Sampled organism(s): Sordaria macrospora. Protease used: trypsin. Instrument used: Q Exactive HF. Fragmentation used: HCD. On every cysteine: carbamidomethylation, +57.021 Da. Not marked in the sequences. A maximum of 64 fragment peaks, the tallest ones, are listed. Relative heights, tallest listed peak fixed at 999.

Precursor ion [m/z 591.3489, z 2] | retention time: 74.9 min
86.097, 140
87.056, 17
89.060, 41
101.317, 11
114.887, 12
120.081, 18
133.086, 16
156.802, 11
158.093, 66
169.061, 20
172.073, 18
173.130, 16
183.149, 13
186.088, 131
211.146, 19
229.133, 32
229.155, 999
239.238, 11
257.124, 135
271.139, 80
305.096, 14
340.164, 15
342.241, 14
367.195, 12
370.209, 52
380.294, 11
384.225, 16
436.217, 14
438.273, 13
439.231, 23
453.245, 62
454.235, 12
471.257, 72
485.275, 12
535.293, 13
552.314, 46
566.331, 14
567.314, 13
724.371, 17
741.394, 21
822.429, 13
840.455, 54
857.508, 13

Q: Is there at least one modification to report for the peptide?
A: The answer is no.

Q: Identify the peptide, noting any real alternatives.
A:
1. NAALTVGNVLPL | 99%

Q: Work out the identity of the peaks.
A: y2 (229.16), y3 (342.24), b2 (186.09), b3 (257.12), b4 (370.21), b5 (471.26), b8 (741.39), b9 (840.46), y2-H2O (211.15), b2-NH3 (169.06), b5-H2O (453.25), b5-NH3 (454.24), b6-H2O (552.31), b8-NH3 (724.37), a1 (87.06), a2 (158.09), a3 (229.13), int(GN) (172.07), int(VGN) (271.14), int(GNVL) (384.23), imm(L/I) (86.10)

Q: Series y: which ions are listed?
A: y2 and y3.

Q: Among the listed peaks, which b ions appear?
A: b2, b3, b4, b5, b8 and b9.

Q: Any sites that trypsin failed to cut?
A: Zero missed sites.

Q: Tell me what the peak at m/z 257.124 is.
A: The peak at m/z 257.124 belongs to b3, i.e. the first 3 residues (NAA), charge 1+.